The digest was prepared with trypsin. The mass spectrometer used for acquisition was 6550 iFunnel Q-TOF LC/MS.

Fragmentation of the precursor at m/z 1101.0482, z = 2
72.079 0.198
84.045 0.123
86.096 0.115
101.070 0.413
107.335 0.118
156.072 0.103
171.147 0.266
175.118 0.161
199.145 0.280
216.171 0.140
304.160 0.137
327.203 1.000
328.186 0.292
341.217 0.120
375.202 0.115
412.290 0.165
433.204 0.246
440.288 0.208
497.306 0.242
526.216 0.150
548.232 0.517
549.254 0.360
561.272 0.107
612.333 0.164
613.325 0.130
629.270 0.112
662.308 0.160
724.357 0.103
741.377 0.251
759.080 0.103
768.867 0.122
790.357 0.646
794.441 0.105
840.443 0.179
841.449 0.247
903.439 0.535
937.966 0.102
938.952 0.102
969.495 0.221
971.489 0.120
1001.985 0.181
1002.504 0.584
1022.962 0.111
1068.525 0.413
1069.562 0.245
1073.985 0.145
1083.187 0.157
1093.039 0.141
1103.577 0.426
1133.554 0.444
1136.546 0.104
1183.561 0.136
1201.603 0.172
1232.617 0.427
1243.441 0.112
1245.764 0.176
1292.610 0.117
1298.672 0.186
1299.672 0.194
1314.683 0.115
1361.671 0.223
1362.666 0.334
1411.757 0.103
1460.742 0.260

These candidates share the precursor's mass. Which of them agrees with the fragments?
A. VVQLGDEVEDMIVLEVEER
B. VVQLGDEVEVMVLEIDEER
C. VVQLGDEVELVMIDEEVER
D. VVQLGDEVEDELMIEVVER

The answer is B. Matched b and y ion counts: 16 for A, 23 for B, 15 for C and 15 for D.

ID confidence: 0.99
Ions assigned: {"327.203": "b3", "790.357": "y6", "1002.504": "y8", "903.439": "y7", "548.232": "y4", "1133.554": "y9", "1232.617": "y10", "101.070": "imm(Q)", "1362.666": "y11 13C", "328.186": "internal VEV", "199.145": "b2", "171.147": "a2", "1460.742": "y12", "741.377": "b7", "433.204": "y3", "497.306": "b5", "1361.671": "y11", "969.495": "b9", "440.288": "b4", "72.079": "imm(V)", "1299.672": "b12 13C", "1298.672": "b12", "1001.985": "y17(2+)", "840.443": "b8", "412.290": "a4", "612.333": "b6", "175.118": "y1", "304.160": "y2", "84.045": "imm(E-H2O)", "341.217": "internal VQL", "86.096": "imm(L/I)", "1411.757": "b13", "724.357": "b7-NH3", "937.966": "y16(2+)"}